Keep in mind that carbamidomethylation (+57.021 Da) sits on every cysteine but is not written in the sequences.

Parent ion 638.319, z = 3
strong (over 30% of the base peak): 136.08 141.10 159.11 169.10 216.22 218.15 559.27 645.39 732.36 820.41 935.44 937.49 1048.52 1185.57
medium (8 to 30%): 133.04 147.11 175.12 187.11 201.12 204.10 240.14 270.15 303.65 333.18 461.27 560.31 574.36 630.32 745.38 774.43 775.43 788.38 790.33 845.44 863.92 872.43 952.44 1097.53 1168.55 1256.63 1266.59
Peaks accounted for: immonium Y (136.08), y2 (218.15), a2 (159.11), y8 (937.49), y6 (645.39), b2-18 (169.10), immonium C(cam) (133.04), b7 (745.38), y5 (574.36), y1 (147.11), y9 (1097.53), y2-17 (201.12), y10 (1168.55), y4 (461.27), y15(2+) (863.92), y7 (774.43), y3 (333.18), y11-17 (1266.59), b2 (187.11)
Proposed peptides:
  SVKSDIDACYEALKDAK [90%]
Modified residues: only the fixed ones; Chemical formula: C81H133N21O30S; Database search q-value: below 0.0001; From protein: 2-isopropylmalate synthase (leuA, A0AAX1K392); Location: 75-91; Protein's organism: Streptococcus mutans; Neutral mass: 1911.935 Da

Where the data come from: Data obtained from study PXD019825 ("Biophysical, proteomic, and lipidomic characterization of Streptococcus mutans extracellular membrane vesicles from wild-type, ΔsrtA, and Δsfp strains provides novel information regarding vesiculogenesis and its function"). Taxonomy: Streptococcus mutans serotype C. Digest: trypsin. These spectra were measured on Q Exactive HF.